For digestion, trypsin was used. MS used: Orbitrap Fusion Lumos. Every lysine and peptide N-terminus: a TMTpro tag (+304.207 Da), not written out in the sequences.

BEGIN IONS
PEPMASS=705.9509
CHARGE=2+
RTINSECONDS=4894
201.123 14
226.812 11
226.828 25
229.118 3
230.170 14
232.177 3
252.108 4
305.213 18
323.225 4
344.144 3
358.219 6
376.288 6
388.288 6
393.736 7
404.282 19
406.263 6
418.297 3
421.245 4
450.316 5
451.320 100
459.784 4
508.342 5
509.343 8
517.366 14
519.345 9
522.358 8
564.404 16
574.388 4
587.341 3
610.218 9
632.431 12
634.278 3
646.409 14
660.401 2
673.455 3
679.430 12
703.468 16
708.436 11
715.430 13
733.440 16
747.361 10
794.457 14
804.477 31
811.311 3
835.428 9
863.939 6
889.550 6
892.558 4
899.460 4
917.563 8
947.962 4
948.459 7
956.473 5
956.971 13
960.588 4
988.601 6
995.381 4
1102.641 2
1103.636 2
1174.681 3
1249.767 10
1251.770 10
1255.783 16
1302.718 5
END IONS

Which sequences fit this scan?
TLLAWAK - high, 98%

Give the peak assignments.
{"y1+": 451.32, "intact tag": 305.21, "b4+": 703.47, "b3+": 632.43, "y3+": 708.44, "b2+": 519.35, "y2+": 522.36, "b5+": 889.55, "b1+": 406.26, "b6+": 960.59, "y5+": 892.56}

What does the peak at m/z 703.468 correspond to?
The signal at m/z 703.468 is annotated b4+: the first 4 residues (TLLA), charge 1+.

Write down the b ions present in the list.
b1, b2, b3, b4, b5 and b6.

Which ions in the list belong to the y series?
y1, y2, y3 and y5.